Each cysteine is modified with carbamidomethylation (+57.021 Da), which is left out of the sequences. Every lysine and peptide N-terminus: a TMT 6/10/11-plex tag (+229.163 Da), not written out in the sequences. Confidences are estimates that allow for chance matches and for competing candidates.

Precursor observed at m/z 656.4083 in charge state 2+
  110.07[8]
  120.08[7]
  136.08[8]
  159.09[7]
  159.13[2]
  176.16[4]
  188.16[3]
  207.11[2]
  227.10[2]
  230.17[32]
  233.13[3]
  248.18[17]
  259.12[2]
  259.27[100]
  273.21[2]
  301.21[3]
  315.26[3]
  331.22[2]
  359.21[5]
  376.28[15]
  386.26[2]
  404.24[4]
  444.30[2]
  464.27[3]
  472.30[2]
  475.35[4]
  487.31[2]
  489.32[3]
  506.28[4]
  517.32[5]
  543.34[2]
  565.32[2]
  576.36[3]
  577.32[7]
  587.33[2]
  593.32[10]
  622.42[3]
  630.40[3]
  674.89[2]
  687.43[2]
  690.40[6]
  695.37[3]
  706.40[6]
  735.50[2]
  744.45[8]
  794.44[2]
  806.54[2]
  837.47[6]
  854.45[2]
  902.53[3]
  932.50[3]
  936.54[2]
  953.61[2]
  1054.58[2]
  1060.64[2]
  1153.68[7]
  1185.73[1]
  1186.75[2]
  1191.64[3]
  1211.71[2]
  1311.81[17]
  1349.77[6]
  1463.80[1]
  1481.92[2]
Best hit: EFALFVK (confidence 99%)
Modified residues: only the fixed ones
Elemental formula: C59[13C]8H104N10[15N]2O14
Calculated mass: 1310.8004 Da
Intensity explained: 30%
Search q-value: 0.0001
Taxon: Bacillus subtilis
Neutral mass: 1310.802 Da
Fragment ions:
230.17 tag ion
1311.81 prec
376.28 y1
120.08 imm F
577.32 b3
690.40 b4
837.47 b5
359.21 b1
475.35 y2
506.28 b2
622.42 y3
331.22 a1
806.54 y5
953.61 y6
936.54 b6
735.50 y4

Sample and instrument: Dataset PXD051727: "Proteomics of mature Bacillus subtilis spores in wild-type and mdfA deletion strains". Sample origin: Bacillus subtilis PY79. Sample conditions: strain: PY79; material: mature spores; extract: high pH reversed-phase peptide fraction; fraction: 6. The sample was digested using trypsin. Run on Orbitrap Fusion.